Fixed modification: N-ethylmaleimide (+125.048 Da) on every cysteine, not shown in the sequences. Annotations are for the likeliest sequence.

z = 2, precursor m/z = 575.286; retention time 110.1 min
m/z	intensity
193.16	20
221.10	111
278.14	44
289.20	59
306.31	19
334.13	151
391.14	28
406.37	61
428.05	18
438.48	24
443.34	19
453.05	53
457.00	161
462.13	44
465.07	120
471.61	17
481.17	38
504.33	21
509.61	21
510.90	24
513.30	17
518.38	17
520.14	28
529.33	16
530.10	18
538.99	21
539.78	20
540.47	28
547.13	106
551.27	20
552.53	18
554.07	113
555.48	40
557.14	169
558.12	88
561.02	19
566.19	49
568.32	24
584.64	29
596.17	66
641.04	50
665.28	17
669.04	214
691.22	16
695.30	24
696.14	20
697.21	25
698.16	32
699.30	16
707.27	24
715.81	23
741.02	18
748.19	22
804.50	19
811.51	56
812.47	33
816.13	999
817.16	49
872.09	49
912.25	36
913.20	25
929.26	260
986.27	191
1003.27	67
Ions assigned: b2 (221.10), b3 (334.13), y3 (391.14), a4 (453.05), y7++ (465.07), b4 (481.17), y4 (554.07), precursor-H2O++ (566.19), b5 (596.17), y5 (669.04), y6 (816.13), y6 13C (817.16), b7 (872.09), y7-NH3 (912.25), y7-NH3 13C (913.20), y7 (929.26), y8 (986.27), b8 (1003.27)
Call: YGIFDYLMK
Probability: 99%
Other possibilities: none in contention
Chemical formula: C56H80N10O14S; Calculated monoisotopic mass: 1148.5576 Da; Explained intensity: 62%; Bond coverage: 8 of 8; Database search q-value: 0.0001; Precursor neutral mass: 1148.557 Da; Stretches of unproven order: none

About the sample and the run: Proteolysis was carried out with trypsin. The peptide ions were fragmented by CID; the mass spectrometer was Orbitrap Fusion Lumos. Fragment tolerance: 0.5 m/z.